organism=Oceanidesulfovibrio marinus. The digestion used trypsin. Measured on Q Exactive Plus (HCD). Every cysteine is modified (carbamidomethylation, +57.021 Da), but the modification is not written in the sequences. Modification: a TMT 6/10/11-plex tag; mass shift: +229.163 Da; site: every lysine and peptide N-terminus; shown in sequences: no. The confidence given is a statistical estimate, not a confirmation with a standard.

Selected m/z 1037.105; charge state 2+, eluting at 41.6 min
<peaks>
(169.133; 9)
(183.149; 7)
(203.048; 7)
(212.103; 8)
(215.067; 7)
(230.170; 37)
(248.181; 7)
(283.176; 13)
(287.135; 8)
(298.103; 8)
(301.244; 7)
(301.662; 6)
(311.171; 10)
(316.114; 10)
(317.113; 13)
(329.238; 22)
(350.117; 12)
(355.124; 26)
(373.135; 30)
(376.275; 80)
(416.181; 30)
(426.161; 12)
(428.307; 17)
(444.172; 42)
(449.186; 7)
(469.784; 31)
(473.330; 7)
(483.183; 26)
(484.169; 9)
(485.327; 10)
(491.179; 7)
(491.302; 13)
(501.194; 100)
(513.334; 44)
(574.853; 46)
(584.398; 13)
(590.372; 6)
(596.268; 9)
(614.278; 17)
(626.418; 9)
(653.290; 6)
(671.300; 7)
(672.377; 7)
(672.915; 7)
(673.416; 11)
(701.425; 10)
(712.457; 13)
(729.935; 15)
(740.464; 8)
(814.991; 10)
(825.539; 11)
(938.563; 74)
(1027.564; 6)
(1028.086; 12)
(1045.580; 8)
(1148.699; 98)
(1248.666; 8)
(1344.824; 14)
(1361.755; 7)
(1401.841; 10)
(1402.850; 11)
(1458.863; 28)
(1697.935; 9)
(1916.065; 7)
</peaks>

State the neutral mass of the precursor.
Applying (m/z − 1.00728) × 2 yields 2072.195 Da.

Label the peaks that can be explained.
376.275 y1 +K, 491.302 y2 +D, 590.372 y3 +V, 1248.666 y10, 1361.755 y11 +L, 329.238 b1 +V, 428.307 b2 +V, 485.327 b3 +G, 584.398 b4 +V, 712.457 b5 +Q, 825.539 b6 +L, 1697.935 b15, 672.377 y11-H2O^2+, 301.244 a1, 1028.086 p-H2O^2+, 230.170 intact tag

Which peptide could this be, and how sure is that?
VVGVQLGSGSEQLVDK
Reliability: 99%
Competing matches: -

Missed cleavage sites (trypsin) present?
The peptide contains none.

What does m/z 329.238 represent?
The peak at m/z 329.238 is b1: the first residue (V), charge 1+.